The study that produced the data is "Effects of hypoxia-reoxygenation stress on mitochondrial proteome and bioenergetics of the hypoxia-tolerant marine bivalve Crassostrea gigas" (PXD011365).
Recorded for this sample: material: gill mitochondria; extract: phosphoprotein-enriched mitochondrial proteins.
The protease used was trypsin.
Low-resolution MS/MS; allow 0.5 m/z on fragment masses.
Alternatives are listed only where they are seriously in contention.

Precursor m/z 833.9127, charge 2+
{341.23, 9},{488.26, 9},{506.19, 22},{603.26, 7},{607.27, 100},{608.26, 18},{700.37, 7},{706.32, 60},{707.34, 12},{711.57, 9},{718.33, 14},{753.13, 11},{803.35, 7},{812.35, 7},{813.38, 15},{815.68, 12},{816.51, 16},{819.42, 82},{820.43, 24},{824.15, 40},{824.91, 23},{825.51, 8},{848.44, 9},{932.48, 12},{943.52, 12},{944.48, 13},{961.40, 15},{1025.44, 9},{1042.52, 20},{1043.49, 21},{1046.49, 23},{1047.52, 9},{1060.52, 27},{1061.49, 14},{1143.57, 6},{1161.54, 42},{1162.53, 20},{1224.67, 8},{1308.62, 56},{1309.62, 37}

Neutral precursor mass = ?
(m/z − 1.00728) × 2 = 1665.811 Da.

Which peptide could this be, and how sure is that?
SGTIFDNILVTDDEK
Match confidence: 99%

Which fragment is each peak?
607.27 -> y5; 706.32 -> y6; 819.42 -> y7; 932.48 -> y8; 1046.49 -> y9; 1161.54 -> y10; 1308.62 -> y11; 711.57 -> y12^2; 848.44 -> b8; 961.40 -> b9; 1060.52 -> b10; 341.23 -> b4-H2O; 488.26 -> b5-H2O; 603.26 -> b6-H2O; 718.33 -> b7-NH3; 943.52 -> b9-H2O; 944.48 -> b9-NH3; 1042.52 -> b10-H2O; 1043.49 -> b10-NH3; 506.19 -> y4 or b5; 608.26 -> y5 iso1; 707.34 -> y6 iso1; 820.43 -> y7 iso1; 1047.52 -> y9 iso1; 1061.49 -> b10 iso1; 1162.53 -> y10 iso1; 1309.62 -> y11 iso1

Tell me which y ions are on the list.
y5, y6, y7, y8, y9, y10, y11 and y12.

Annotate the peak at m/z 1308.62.
Assignment for m/z 1308.62: y11, i.e. the last 11 residues (FDNILVTDDEK), charge 1+.

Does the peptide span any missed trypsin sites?
There are none.